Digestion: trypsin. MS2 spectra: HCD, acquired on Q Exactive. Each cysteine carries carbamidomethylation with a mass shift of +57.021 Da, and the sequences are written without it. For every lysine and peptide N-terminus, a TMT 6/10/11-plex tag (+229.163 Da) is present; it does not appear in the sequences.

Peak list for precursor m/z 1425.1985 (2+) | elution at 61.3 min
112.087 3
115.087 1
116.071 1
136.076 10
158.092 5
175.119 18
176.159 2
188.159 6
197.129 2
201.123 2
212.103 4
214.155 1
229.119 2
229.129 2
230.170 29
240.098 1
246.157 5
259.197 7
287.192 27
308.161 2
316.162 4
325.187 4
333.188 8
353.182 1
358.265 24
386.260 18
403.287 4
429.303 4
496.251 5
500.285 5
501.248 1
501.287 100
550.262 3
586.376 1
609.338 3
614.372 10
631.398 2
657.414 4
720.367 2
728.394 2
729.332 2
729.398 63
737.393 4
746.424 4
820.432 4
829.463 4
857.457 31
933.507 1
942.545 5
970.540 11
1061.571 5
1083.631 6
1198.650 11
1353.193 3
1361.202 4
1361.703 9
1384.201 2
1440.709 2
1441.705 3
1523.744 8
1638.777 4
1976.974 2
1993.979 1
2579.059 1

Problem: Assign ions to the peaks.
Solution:
175.119,y1+
246.157,y2+
333.188,y3+
496.251,y4+
609.338,y5+
737.393,y6+
287.192,b1+
386.260,b2+
501.287,b3+
614.372,b4+
729.398,b5+
857.457,b6+
970.540,b7+
1083.631,b8+
1198.650,b9+
158.092,y1-NH3+
229.129,y2-NH3+
316.162,y3-NH3+
720.367,y6-NH3+
820.432,y7-CH4SO+
1061.571,y9-CH4SO+
1440.709,y12-CH4SO+
259.197,a1+
358.265,a2+
586.376,a4+
829.463,a6+
942.545,a7+
201.123,int(DL-CO)
229.119,int(DL)
112.087,R-NH3 immonium
136.076,Y immonium
230.170,cleaved tag

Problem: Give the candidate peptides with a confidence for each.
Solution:
1. GVDLDQLLDM[Oxidation]SYEQLM[Oxidation]QLYSAR	0.99

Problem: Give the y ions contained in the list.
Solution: y1, y2, y3, y4, y5 and y6.

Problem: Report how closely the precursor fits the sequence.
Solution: The calculated value is m/z 1425.1986, and the resulting error is 0.0 ppm.

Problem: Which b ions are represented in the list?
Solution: b1, b2, b3, b4, b5, b6, b7, b8 and b9.